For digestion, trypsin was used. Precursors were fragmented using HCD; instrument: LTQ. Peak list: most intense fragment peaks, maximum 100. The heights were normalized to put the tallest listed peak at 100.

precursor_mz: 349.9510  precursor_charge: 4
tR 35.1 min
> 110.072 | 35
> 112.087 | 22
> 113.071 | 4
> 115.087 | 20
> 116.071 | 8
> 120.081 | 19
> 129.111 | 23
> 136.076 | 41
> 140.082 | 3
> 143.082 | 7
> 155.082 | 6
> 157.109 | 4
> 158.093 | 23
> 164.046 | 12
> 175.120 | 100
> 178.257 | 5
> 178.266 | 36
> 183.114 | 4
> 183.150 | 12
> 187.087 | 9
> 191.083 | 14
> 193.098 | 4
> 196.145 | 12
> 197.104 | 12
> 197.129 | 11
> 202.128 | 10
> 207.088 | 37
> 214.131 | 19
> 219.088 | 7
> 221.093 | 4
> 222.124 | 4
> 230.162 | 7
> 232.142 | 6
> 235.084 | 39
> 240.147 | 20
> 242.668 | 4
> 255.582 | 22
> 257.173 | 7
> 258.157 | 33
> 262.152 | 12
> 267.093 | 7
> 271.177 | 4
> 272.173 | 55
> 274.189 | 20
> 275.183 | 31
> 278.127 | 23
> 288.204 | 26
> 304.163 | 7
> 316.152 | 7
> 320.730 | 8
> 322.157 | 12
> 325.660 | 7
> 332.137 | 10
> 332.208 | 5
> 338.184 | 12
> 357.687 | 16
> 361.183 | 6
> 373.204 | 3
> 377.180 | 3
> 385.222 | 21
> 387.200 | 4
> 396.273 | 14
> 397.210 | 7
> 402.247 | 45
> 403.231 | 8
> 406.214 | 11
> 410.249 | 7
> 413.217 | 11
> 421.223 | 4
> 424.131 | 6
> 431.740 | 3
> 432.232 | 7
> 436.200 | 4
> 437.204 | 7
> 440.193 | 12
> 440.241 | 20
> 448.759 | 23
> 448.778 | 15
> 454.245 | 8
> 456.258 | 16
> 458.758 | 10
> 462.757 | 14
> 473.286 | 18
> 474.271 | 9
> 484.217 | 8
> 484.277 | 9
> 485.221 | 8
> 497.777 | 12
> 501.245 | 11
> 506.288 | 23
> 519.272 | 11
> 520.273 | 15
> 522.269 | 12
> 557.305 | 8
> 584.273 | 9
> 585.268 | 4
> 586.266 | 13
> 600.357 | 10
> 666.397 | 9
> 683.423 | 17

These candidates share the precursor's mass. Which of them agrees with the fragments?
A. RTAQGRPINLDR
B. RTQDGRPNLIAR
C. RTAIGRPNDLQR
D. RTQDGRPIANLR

RTQDGRPIANLR, labeled D. How many b and y ions does each candidate match? 4 for A, 8 for B, 2 for C and 12 for D.

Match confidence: 0.99
Annotation: 112.087 [immonium R-NH3] | 157.109 [y(1)-H2O] | 158.093 [y(1)-NH3] | 175.120 [y(1)] | 230.162 [a(2)] | 240.147 [b(2)-H2O] | 258.157 [b(2)] | 271.177 [y(2)-NH3] | 288.204 [y(2)] | 357.687 [b(6)(2+)] | 385.222 [y(3)-NH3] | 397.210 [b(7)-H2O(2+)] | 402.247 [y(3)] | 406.214 [b(7)(2+)] | 448.778 [y(8)(2+)] | 454.245 [b(8)-NH3(2+)] | 456.258 [y(4)-NH3] | 462.757 [b(8)(2+)] | 473.286 [y(4)] | 484.217 [b(4)-NH3] | 497.777 [y(9)-NH3(2+)] | 501.245 [b(4)] | 506.288 [y(9)(2+)] | 666.397 [y(6)-NH3] | 683.423 [y(6)]